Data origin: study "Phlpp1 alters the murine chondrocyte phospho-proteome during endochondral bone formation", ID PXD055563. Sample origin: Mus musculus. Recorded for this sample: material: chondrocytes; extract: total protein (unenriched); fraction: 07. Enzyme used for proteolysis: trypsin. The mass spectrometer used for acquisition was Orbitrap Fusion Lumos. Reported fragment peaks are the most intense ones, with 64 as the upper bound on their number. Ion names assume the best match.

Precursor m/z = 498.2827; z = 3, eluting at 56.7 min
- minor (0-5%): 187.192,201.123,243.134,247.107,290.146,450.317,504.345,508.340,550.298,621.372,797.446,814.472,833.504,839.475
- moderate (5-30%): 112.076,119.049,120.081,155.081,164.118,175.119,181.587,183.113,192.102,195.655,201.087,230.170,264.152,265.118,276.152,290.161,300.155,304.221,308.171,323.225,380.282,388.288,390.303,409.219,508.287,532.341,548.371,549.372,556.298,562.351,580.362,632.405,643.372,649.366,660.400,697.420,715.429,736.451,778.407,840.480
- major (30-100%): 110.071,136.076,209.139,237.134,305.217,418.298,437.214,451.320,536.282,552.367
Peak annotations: 451.320 y1 +K[+304.2071], 552.367 y2 +T, 715.429 y3 +Y, 237.134 b2 +HV, 308.171 b3 +A, 437.214 b4 +E, 536.282 b5 +V, 649.366 b6 +L, 778.407 b7 +E, 697.420 y3-18, 290.161 b3-18, 209.139 a2, 409.219 a4, 508.287 a5, 621.372 a6, 201.087 int(AE), 243.134 int(LE), 247.107 int(YT-18), 265.118 int(YT), 300.155 int(VAE), 110.071 imm(H), 136.076 imm(Y), 305.217 whole tag
Likeliest peptide: HVAEVLEYTK[+304.2071]
How sure: 0.99
Lower-ranked matches: none
Monoisotopic mass: 1491.8258 Da | Intensity explained: 60% | Cleavages seen: 8 of 9 | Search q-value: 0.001 | Measured neutral mass: 1491.826 Da